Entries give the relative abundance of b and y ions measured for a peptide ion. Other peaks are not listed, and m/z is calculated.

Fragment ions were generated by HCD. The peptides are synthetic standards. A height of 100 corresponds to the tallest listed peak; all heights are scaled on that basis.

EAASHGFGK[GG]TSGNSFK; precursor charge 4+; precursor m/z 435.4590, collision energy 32
(639.3097,100) y6
(740.3574,82) y7
(552.2776,63) y5
(147.1128,28) y1
(381.2133,27) y3
(294.1812,22) y2
(495.2562,19) y4
(723.3239,8) b14(2+)
(370.6823,5) y7(2+)
(491.7513,5) y8(2+)
(593.7962,5) y10(2+)
(489.9040,3) y13(3+)
(513.5831,3) y14(3+)
(520.2620,3) y9(2+)
(201.0870,2) b2
(415.2070,2) y11(3+)
(460.8933,2) y12(3+)
(690.8364,2) y12(2+)
(734.3524,2) y13(2+)
(982.4952,2) y8
(1039.5167,2) y9
(320.1585,1) y6(2+)
(537.2621,1) y15(3+)
(1243.6066,1) y11

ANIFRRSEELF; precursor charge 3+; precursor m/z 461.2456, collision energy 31
(552.2833,100) b9(2+)
(166.0863,27) y1
(608.8253,26) b10(2+)
(487.7620,9) b8(2+)
(598.8248,8) y9(2+)
(655.8462,4) y10(2+)
(542.2827,3) y8(2+)
(186.0873,2) b2
(279.1703,1) y2

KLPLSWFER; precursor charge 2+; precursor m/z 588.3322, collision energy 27
(934.4781,100) y7
(467.7427,73) y7(2+)
(242.1863,21) b2
(724.3413,16) y5
(524.2847,13) y8(2+)
(1047.5621,9) y8
(837.4254,6) y6
(175.1190,4) y1
(637.3093,4) y4
(451.2299,2) y3
(1001.5455,1) b8

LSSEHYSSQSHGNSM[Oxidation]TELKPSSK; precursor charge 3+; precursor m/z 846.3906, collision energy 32
(418.2296,100) y4
(554.2569,27) b5
(992.4575,27) y18(2+)
(910.9258,21) y17(2+)
(939.8816,21) b17(2+)
(1060.9869,19) y19(2+)
(717.3203,16) b6
(234.1448,15) y2
(622.2706,15) b11(2+)
(546.3246,13) y5
(650.7812,12) b12(2+)
(889.4989,12) y8
(659.4086,11) y6
(804.3522,11) b7
(321.1768,9) y3
(707.8027,9) b13(2+)
(996.4236,9) b18(2+)
(1106.4749,9) b10
(1294.6307,9) y12
(201.1234,8) b2
(716.3484,8) y13(2+)
(751.3187,7) b14(2+)
(867.4098,7) y16(2+)
(1019.4429,7) b9
(1060.4711,7) b19(2+)
(647.8190,5) y12(2+)
(759.8645,5) y14(2+)
(1123.5664,5) y10
(417.1980,4) b4
(788.4512,4) y7
(1237.6093,4) y11
(1243.5338,4) b11
(147.1128,3) y1

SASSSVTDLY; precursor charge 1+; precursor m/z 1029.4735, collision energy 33
(246.1084,100) b3
(333.1405,100) b4
(735.3156,80) b8
(295.1652,75) y2
(519.2409,73) b6
(420.1725,65) b5
(159.0764,43) b2
(620.2886,40) b7
(848.3996,30) b9
(410.1922,27) y3
(511.2399,15) y4
(182.0812,12) y1

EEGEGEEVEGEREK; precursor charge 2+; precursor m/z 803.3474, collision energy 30
(674.3047,100) y12(2+)
(747.3632,77) y6
(1161.5382,69) y10
(618.3206,65) y5
(846.4316,53) y7
(975.4742,52) y8
(581.2728,28) y10(2+)
(738.8260,27) y13(2+)
(1347.6023,27) y12
(259.0925,24) b2
(316.1139,23) b3
(432.2565,21) y3
(1104.5167,19) y9
(645.7941,15) y11(2+)
(445.1565,11) b4
(760.2632,10) b7
(631.2206,9) b6
(502.1780,8) b5
(859.3316,8) b8
(1290.5808,8) y11
(147.1128,7) y1
(276.1554,5) y2
(552.7620,5) y9(2+)
(561.2991,3) y4
(488.2407,2) y8(2+)
(988.3742,2) b9
(1330.5393,2) b12

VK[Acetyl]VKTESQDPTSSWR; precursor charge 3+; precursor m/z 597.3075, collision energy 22
(529.2798,100) b9(2+)
(733.3628,75) y6
(367.1850,71) y6(2+)
(760.8706,39) y13(2+)
(1057.5524,35) b9
(848.3897,25) y7
(270.1812,19) b2
(471.7664,17) b8(2+)
(424.6985,15) y7(2+)
(535.2623,11) y4
(636.3100,10) y5
(942.5255,8) b8
(711.3364,7) y12(2+)
(845.9234,6) y14(2+)
(369.2496,5) b3
(628.3301,5) b11(2+)
(814.4669,5) b7
(448.2303,4) y3
(577.8062,4) b10(2+)
(727.4349,4) b6
(488.7278,3) y8(2+)
(532.2438,3) y9(2+)
(715.3621,3) b13(2+)
(407.7371,2) b7(2+)

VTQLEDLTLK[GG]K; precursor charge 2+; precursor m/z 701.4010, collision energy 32
(960.5360,100) y7
(1073.6201,84) y8
(831.4935,68) y6
(389.2507,58) y2
(603.3824,50) y4
(502.3347,30) y3
(716.4665,30) y5
(329.1819,24) b3
(1201.6787,23) y9
(147.1128,18) y1
(201.1234,17) b2
(651.8668,11) y10(2+)
(442.2660,9) b4
(571.3086,5) b5

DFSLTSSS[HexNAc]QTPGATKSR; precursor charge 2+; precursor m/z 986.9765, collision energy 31
(716.4050,100) y7
(817.4526,41) y8
(945.5112,25) y9
(350.1347,21) b3
(564.2664,18) b5
(491.2936,17) y4
(263.1026,14) b2
(262.1510,12) y2
(463.2187,6) b4
(651.2985,5) b6
(1235.6227,5) y10
(1409.6866,5) y12
(175.1190,3) y1

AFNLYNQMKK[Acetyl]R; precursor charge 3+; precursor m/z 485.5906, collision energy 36
(175.1190,100) y1
(846.4614,42) y6
(1009.5248,36) y7
(604.3599,26) y4
(505.2660,23) y7(2+)
(732.4185,20) y5
(333.1557,14) b3
(473.3195,14) y3
(219.1128,13) b2
(345.2245,13) y2
(423.7343,13) y6(2+)
(561.8080,9) y8(2+)
(618.8295,7) y9(2+)
(366.7129,3) y5(2+)